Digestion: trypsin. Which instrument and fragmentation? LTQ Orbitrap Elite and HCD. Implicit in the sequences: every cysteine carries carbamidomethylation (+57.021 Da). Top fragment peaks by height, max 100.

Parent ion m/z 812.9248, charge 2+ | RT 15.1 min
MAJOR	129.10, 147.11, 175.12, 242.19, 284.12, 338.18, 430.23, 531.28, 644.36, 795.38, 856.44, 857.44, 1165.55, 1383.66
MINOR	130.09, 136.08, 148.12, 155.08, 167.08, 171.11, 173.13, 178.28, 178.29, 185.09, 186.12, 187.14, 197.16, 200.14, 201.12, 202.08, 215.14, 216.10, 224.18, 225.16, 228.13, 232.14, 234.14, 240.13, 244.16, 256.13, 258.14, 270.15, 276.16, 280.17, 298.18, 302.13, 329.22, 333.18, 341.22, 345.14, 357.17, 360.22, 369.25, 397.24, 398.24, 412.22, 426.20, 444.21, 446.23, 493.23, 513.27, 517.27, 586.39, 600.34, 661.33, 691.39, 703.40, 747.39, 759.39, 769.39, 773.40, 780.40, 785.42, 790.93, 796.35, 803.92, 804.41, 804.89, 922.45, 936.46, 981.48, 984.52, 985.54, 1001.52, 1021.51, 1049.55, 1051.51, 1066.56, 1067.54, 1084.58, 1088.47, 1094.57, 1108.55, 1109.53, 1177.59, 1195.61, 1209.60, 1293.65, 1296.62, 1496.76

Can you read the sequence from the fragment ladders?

With m/z 812.9248 and charge 2+, the precursor has a neutral mass of 1623.835 Da.

In the y series, reading runs from the C-terminus and begins at water plus a proton (19.018):
y1 147.11: +128.09 = K
y2 276.16: +129.05 = E
y3 333.18: +57.02 = G
y4 430.23: +97.05 = P
y5 531.28: +101.05 = T
y6 644.36: +113.08 = L/I
y7 759.39: +115.03 = D
y8 922.45: +163.06 = Y
y9 1021.51: +99.06 = V
y10 1108.55: +87.04 = S
y11 1209.60: +101.05 = T
y12 1296.62: +87.02 = S
y13 1383.66: +87.04 = S
y14 1496.76: +113.10 = L/I
What remains between the final y ion and the whole peptide (MH+)? 128.08 = K

The b ladder begins at 1.007 (a proton) and is read from the N-terminus:
b2 242.19: +241.18 = a mass that would fit K + L/I
b3 329.22: +87.03 = S
b ion 703.40: +374.18 = a gap, not read here
b ion 981.48: +278.08 = a mass that would fit D + Y, or M + M(+15.99)
b ion 1094.57: +113.09 = L/I
b ion 1195.61: +101.04 = T

matched_peptide = KLSSTSVYDLTPGEK; calculated_mass = 1623.836 Da. The steps do not tell L from I, so the letters chosen there are not shown by the ladders.

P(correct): 0.99
Matched peaks:
ion	m/z
y(4)	430.23
y(1)-H2O	129.10
y(13)	1383.66
internal PGE	284.12
y(5)	531.28
y(6)	644.36
y(1)	147.11
b(2)	242.19
y(8)	922.45
precursor-NH3^2	804.41
y(3)	333.18
b(9)	981.48
b(11)	1195.61
y(7)	759.39
y(2)-H2O	258.14
immonium Y	136.08
precursor-H2O^2	803.92
y(12)	1296.62
y(4)-H2O	412.22
y(1)-NH3	130.09
internal PG	155.08
y(2)	276.16
b(2)-H2O	224.18
y(10)	1108.55
b(2)-NH3	225.16
internal LT	215.14
b(7)	703.40
b(3)	329.22
y(11)	1209.60
internal TPG	256.13
b(4)-H2O	398.24
internal LT-CO	187.14
y(14)	1496.76
b(10)	1094.57
y(9)	1021.51
internal YDLT	493.23
internal LS	201.12
y(5)-H2O	513.27
internal LS-CO	173.13